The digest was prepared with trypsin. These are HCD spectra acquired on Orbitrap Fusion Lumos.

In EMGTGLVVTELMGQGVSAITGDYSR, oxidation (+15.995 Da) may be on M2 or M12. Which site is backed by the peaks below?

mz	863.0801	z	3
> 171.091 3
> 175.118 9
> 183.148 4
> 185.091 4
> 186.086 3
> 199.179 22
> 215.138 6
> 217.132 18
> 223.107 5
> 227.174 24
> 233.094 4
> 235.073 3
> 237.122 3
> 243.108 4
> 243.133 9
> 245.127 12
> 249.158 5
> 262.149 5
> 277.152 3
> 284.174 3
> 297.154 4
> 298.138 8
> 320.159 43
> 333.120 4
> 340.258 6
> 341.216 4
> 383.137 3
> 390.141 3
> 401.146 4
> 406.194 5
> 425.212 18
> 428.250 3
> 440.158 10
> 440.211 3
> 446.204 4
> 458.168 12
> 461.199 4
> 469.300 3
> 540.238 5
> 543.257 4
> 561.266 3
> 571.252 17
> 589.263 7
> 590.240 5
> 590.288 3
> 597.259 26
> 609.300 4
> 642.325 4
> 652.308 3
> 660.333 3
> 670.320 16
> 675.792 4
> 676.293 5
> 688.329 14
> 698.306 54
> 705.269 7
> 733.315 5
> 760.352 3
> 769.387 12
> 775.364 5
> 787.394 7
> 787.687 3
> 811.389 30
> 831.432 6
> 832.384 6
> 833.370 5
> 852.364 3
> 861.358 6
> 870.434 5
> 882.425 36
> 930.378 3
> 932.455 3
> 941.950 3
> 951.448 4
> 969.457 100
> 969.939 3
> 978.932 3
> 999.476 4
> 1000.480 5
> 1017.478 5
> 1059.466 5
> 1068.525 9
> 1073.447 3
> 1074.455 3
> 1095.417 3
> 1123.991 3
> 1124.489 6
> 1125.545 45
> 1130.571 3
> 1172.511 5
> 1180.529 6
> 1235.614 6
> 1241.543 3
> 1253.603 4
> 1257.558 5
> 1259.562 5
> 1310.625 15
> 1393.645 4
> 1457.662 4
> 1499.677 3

The site is M12, that is, EMGTGLVVTELM(+15.99)GQGVSAITGDYSR. b6 at 589.263, b7 at 688.329 and b8 at 787.394 will fit M12 but will not fit M2.

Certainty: 99%
Fragment matches:
ion	m/z
y1	175.118
int. GQ	186.086
int. IT	215.138
a2	233.094
int. GQG	243.108
int. EL	243.133
y2	262.149
int. M(+15.99)GQ	333.120
int. M(+15.99)GQG	390.141
b4-18	401.146
y7^2	406.194
y3	425.212
int. LM(+15.99)GQ	446.204
b5-18	458.168
y4	540.238
a6	561.266
b6-18	571.252
b6	589.263
y5	597.259
a7	660.333
b7-18	670.320
b7	688.329
y6	698.306
b8-18	769.387
b8	787.394
y7	811.389
b9-18	870.434
y8	882.425
y9-18	951.448
y9	969.457
b10-18	999.476
b10-18 isotope	1000.480
b10	1017.478
y10	1068.525
y11	1125.545
b11	1130.571
y12	1253.603
y13	1310.625
y14	1457.662